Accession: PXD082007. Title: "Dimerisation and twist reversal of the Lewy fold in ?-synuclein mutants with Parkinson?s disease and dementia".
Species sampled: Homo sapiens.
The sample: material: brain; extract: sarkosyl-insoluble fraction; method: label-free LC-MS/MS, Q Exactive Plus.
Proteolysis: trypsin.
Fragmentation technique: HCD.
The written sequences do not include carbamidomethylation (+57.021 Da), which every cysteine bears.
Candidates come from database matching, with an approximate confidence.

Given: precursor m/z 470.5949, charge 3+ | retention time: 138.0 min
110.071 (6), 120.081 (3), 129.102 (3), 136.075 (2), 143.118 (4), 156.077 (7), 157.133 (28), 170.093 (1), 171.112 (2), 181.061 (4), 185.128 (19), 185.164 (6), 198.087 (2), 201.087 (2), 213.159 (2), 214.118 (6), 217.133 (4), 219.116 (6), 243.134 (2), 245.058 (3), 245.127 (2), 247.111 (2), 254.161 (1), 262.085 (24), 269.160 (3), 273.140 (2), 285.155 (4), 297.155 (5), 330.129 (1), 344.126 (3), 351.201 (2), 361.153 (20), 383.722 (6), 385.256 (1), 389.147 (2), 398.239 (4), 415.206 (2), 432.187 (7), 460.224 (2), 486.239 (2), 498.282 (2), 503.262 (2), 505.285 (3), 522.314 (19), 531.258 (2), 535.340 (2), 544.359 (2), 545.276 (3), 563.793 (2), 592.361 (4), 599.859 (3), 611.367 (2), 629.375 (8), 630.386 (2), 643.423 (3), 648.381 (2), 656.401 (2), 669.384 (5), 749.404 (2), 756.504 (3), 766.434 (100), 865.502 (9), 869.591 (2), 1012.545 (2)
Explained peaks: 156.08 [y(1) +H], 269.16 [y(2) +L], 522.31 [y(4) +PR], 669.38 [y(5) +F], 766.43 [y(6) +P], 383.72 [y(6) 2+], 865.50 [y(7) +V], 1012.55 [y(8) +M[Oxidation]], 563.79 [y(9) 2+ +N], 185.13 [b(2) +LA], 398.24 [b(4) +VN], 545.28 [b(5) +M[Oxidation]], 505.29 [y(4)-NH3], 749.40 [y(6)-NH3], 157.13 [a(2)], 143.12 [AV-CO internal], 171.11 [AV internal], 214.12 [VN internal], 217.13 [PF-CO internal], 219.12 [M[Oxidation]V-CO internal], 245.13 [PF internal], 247.11 [M[Oxidation]V internal], 254.16 [PR internal], 262.09 [NM[Oxidation] internal], 285.16 [AVN internal], 361.15 [VNM[Oxidation] internal], 460.22 [VNM[Oxidation]V internal], 498.28 [PFPR internal], 611.37 [PFPRL internal], 110.07 [imm. H], 120.08 [imm. F]
Rank 1: LAVNM[Oxidation]VPFPRLH
Posterior probability: 0.99
Calculated monoisotopic mass: 1408.7649 Da | Precursor error: -1.5 ppm | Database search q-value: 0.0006 | Cleavage: one end was not made by the enzyme